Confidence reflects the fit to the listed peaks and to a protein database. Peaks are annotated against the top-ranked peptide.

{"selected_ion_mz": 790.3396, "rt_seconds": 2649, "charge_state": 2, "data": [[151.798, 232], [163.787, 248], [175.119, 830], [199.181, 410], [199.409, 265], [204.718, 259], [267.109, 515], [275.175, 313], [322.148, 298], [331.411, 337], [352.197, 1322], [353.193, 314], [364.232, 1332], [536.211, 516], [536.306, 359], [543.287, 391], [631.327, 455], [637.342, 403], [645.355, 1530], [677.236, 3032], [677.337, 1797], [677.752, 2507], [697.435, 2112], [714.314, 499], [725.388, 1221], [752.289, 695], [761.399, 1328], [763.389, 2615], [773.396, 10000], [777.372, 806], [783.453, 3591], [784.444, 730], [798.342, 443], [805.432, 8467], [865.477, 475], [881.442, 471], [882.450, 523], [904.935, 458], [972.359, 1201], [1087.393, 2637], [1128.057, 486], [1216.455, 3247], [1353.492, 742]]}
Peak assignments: 175.119 y1, 536.211 y4, 752.289 y6, 972.359 y8, 1087.393 y9, 1216.455 y10, 1353.492 y11, 364.232 b3, 199.181 a2
Sequences that fit:
  IIHEDGYSEEECR	99%
Mods: none; Calculated mass: 1578.6620 Da; Matched intensity: 19%; Bonds covered: 7 of 12; Observed mass: 1578.665 Da

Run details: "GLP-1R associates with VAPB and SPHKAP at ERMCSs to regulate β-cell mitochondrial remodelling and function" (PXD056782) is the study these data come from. The origin of the sample is Rattus norvegicus. The study asks how the activated GLP-1 receptor in pancreatic beta cells links to mitochondrial remodelling. Anti-FLAG co-immunoprecipitates from rat INS-1 832/3 cells stably expressing SNAP/FLAG-tagged human GLP-1R were analysed by label-free LC-MS/MS to define receptor interactors under vehicle versus brief agonist stimulation. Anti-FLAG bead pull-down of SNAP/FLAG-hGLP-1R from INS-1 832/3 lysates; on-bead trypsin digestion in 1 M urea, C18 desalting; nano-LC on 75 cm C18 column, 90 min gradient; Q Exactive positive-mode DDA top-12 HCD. Proteolysis was carried out with trypsin. Fragment spectra were generated by HCD and measured on Q Exactive.